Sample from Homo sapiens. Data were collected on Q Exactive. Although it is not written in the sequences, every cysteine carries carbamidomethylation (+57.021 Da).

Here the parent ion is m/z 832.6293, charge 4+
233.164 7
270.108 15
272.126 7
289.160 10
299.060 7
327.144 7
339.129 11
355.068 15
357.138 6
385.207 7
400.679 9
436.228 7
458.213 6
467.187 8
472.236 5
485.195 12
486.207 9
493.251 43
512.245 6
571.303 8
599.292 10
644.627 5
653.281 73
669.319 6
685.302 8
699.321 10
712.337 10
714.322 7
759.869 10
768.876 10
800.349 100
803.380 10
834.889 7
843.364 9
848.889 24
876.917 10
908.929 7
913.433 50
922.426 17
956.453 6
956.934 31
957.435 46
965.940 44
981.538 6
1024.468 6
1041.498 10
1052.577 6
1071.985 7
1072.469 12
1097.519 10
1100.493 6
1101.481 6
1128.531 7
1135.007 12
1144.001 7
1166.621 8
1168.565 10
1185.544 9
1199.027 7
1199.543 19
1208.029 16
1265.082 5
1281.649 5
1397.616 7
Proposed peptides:
* AYNHLDELTAAHSLCFSPDGSQLFCGFNR: 0.99
PTMs: only the fixed ones
Molecular formula: C145H211N41O46S2
Theoretical neutral mass: 3326.4873 Da
Matched intensity: 80%
Cleavages seen: 20 of 28
From protein: Telomerase Cajal body protein 1 (WRAP53, Q9BUR4)
Location: 270-298
Protein's organism: Homo sapiens
Stretches of unproven order: A1-H4, T9-A10, A11-S13, P18-D19, N28-R29
Interpreted peaks: 270.108 PDG internal, 289.160 y2, 327.144 y5++, 357.138 SPDG internal, 400.679 y6++, 436.228 y3, 458.213 a4, 485.195 PDGSQ internal, 486.207 b4, 493.251 y4, 571.303 a5, 599.292 b5, 653.281 y5, 699.321 y12++, 712.337 b13++, 714.322 b6, 759.869 b14-H2O++, 768.876 b14++, 800.349 y6, 843.364 b7, 848.889 b15++, 913.433 y7, 922.426 b16++, 956.453 b8, 956.934 b17-H2O++, 957.435 b17-NH3++, 965.940 b17++, 1024.468 y8-NH3, 1041.498 y8, 1071.985 b19++, 1072.469 b19++ M+1, 1100.493 b20++, 1128.531 b10, 1135.007 b21-H2O++, 1144.001 b21++, 1185.544 y10, 1199.027 b22-H2O++, 1199.543 b22-H2O++ M+1, 1208.029 b22++, 1397.616 y12